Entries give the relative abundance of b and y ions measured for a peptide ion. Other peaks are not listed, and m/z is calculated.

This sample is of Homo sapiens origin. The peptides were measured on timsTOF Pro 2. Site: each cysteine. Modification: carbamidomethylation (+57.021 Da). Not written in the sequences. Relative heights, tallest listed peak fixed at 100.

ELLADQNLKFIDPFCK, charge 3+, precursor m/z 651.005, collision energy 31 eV
243.13 15 b2
307.14 18 y2
527.77 27 y8 2+
551.26 54 y4
586.82 15 b10 2+
641.34 17 y10 2+
666.29 27 y5
670.34 7 b6
705.37 25 y11 2+
762.88 100 y12 2+
779.38 2 y6
798.40 29 y13 2+
854.94 51 y14 2+
897.47 12 b8
911.48 16 y15 2+
926.44 16 y7
1054.54 10 y8
1281.67 3 y10

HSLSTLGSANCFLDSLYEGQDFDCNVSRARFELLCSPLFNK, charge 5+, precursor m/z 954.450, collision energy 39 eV
261.16 43 y4 2+
338.18 99 b3
353.20 100 y6 2+
392.20 38 b8 2+
425.21 33 b4
427.72 87 b9 2+
484.74 74 b10 2+
526.26 71 b5
564.76 90 b11 2+
618.36 69 y5
638.29 78 b12 2+
639.35 37 b6
694.84 7 b13 2+
696.37 71 b7
705.39 27 y6
752.35 84 b14 2+
783.40 35 b8
795.86 98 b15 2+
852.41 80 b16 2+
854.44 93 b9
865.42 31 y7
968.48 34 b10
1106.06 60 y18 2+
1128.51 52 b11
1275.58 25 b12
1294.62 9 y21 2+
1388.66 39 b13
1590.72 28 b15

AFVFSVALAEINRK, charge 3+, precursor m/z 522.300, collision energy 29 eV
303.21 18 y2
417.26 33 y3
530.34 26 y4
624.36 58 y11 2+
651.35 12 b6
659.38 25 y5
673.89 48 y12 2+
730.42 100 y6
843.50 22 y7
914.54 47 y8
1013.61 69 y9
1100.64 17 y10

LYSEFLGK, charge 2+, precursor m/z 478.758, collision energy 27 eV
277.15 6 b2
317.22 38 y3
364.19 13 b3
464.29 43 y4
593.33 28 y5
640.30 20 b5
680.36 100 y6
843.42 65 y7

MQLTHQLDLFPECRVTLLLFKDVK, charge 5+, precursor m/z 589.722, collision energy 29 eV
246.18 50 y2
260.11 70 b2
361.21 39 y3
370.18 35 b6 2+
375.23 40 y6 2+
431.77 24 y7 2+
484.24 47 b8 2+
489.30 19 y4
540.78 27 b9 2+
611.30 19 b5
614.31 29 b10 2+
636.37 72 y5
662.84 43 b11 2+
746.44 56 y12 2+
749.46 29 y6
810.96 42 y13 2+
859.49 100 y14 2+
862.54 10 y7
933.02 25 y15 2+
967.47 14 b8
985.48 30 b16 2+
989.56 67 y16 2+
1080.55 36 b9
1098.57 9 b18 2+
1155.11 19 b19 2+
1227.62 15 b10
1228.65 11 b20 2+

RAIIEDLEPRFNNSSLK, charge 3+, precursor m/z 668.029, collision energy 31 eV
260.20 58 y2
454.31 35 b4
531.79 34 y9 2+
583.36 51 b5
596.31 6 y10 2+
652.85 72 y11 2+
662.35 100 y6
670.87 13 b11 2+
698.38 84 b6
727.89 52 b12 2+
809.42 52 y7
811.47 45 b7
828.43 53 b14 2+
871.94 6 b15 2+
887.97 44 y15 2+
928.49 56 b16 2+
940.51 57 b8
965.52 64 y8

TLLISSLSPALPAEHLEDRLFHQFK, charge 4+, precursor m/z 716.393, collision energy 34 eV
215.14 27 b2
328.22 33 b3
422.24 15 y3
441.31 40 b4
488.28 26 y7 2+
528.34 36 b5
545.79 61 y8 2+
610.31 41 y9 2+
615.37 30 b6
728.46 23 b7
735.39 62 y11 2+
799.91 48 y12 2+
815.49 39 b8
835.43 34 y13 2+
883.95 89 y14 2+
940.49 43 y15 2+
944.51 32 b18 2+
983.58 20 b10
1024.54 62 y17 2+
1068.06 100 y18 2+
1090.58 52 y8
1096.66 21 b11
1124.60 63 y19 2+
1211.63 54 y21 2+
1219.62 18 y9
1381.26 4 y24 2+